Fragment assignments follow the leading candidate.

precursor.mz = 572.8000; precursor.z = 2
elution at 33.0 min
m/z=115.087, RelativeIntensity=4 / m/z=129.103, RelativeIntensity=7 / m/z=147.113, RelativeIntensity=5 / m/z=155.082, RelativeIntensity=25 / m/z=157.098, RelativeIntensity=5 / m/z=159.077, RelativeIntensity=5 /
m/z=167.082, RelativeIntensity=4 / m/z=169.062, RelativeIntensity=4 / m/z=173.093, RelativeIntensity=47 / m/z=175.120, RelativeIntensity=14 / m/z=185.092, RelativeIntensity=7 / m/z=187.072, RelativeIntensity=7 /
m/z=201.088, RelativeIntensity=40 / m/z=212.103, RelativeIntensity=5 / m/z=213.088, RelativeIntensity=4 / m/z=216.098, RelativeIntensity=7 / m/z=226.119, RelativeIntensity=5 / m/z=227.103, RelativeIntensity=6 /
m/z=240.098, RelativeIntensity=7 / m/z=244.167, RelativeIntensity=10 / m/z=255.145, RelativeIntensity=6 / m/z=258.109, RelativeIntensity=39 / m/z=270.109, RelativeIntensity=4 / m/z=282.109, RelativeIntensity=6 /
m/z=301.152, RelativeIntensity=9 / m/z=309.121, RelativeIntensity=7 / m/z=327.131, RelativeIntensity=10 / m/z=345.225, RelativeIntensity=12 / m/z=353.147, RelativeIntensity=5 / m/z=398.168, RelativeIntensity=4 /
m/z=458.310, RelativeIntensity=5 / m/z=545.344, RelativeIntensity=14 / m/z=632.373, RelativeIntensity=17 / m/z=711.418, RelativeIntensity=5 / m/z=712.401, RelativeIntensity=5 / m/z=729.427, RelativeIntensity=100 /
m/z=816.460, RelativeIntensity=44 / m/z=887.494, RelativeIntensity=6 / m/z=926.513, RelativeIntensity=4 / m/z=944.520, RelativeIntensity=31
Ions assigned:
y1 +R 175.120
y3 +GL 345.225
y4 +L 458.310
y5 +S 545.344
y6 +S 632.373
y7 +P 729.427
y8 +S 816.460
y9 +A 887.494
y10 +G 944.520
b2 +AE 201.088
b3 +G 258.109
y7-H2O 711.418
y7-NH3 712.401
y10-H2O 926.513
b3-H2O 240.098
b5-H2O 398.168
a2 173.093
internal-SP-CO 157.098
internal-AS 159.077
internal-SP-H2O 167.082
internal-EG-H2O 169.062
internal-SP 185.092
internal-EG 187.072
internal-GAS 216.098
Putative IDs:
- AEGASPSSLGLR: probable
Modifications: none | Calculated mass: 1143.5884 Da | Error: -2.6 ppm | Explained intensity: 79% | Cleavages seen: 9 of 11 | Precursor neutral mass: 1143.585 Da

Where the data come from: organism=Homo sapiens. Precursors were fragmented using HCD.